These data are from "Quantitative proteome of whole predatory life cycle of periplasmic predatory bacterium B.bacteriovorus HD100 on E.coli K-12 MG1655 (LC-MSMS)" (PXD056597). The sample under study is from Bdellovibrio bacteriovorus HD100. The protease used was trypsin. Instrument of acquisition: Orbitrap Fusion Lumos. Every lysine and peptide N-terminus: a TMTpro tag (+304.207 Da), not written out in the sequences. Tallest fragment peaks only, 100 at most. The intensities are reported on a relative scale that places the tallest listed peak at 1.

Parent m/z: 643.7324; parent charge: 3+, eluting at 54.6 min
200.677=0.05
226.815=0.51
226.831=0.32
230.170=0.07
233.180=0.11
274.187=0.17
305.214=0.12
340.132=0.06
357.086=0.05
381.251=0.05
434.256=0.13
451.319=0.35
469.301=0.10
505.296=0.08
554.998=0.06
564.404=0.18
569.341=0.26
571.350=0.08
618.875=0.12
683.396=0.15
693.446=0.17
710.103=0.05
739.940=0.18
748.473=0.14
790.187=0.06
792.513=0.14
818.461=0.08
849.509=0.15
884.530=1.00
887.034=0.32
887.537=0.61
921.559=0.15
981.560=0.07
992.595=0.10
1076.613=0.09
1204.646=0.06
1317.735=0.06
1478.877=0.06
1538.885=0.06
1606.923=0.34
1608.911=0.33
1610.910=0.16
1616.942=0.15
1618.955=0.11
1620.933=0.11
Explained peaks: 305.214 is tag ion; 434.256 is b1; 451.319 is y1; 469.301 is b3(2+); 505.296 is b2; 564.404 is y2; 569.341 is b5(2+); 618.875 is b6(2+); 683.396 is b7(2+); 693.446 is y3; 739.940 is b8(2+); 748.473 is y8(2+); 792.513 is y4; 921.559 is y5; 992.595 is y6; 1478.877 is b8
First choice: EAKAEVELK (0.99)
Theoretical neutral mass: 1928.1764 Da
Mass error: -0.5 ppm
Intensity explained: 31%
Bonds covered: 8 of 8
Neutral mass: 1928.175 Da